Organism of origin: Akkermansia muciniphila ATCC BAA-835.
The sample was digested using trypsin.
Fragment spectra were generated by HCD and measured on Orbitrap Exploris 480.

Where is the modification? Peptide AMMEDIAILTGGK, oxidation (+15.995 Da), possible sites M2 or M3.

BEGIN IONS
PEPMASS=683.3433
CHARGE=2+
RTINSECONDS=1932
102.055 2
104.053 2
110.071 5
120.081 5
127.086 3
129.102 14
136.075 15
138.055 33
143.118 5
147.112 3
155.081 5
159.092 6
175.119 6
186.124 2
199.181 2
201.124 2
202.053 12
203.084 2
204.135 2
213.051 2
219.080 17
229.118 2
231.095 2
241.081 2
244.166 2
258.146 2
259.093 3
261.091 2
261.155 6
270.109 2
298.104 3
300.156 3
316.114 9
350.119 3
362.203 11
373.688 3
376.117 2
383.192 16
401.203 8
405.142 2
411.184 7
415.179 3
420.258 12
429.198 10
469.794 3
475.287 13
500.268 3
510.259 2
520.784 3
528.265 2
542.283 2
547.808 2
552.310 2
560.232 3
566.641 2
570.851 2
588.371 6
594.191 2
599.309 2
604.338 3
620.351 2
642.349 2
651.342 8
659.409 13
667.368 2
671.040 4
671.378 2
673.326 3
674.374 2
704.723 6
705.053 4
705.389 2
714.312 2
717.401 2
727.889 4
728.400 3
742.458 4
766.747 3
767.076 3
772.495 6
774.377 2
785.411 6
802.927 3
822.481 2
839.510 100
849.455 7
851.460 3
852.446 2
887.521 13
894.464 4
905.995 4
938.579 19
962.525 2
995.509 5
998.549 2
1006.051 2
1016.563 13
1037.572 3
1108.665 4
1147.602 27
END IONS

The position is M2, as in AM(ox)MEDIAILTGGK. Agreement with b2 at 219.080 and y11 at 1147.602 is found for M2 but not for M3.

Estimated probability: 99%
Annotated peaks: 147.112 (y1), 204.135 (y2), 261.155 (y3), 362.203 (y4), 475.287 (y5), 588.371 (y6), 659.409 (y7), 772.495 (y8), 887.521 (y9), 1016.563 (y10), 1147.602 (y11), 219.080 (b2), 350.119 (b3), 594.191 (b5), 129.102 (y1-H2O), 186.124 (y2-H2O), 998.549 (y10-H2O), 500.268 (y10-NH3^2), 155.081 (b2-CH4SO), 714.312 (b7-CH4SO), 651.342 (p-CH4SO^2), 300.156 (int(DIA)), 376.117 (int(MED)), 429.198 (int(EDIA)), 102.055 (imm E), 104.053 (imm M)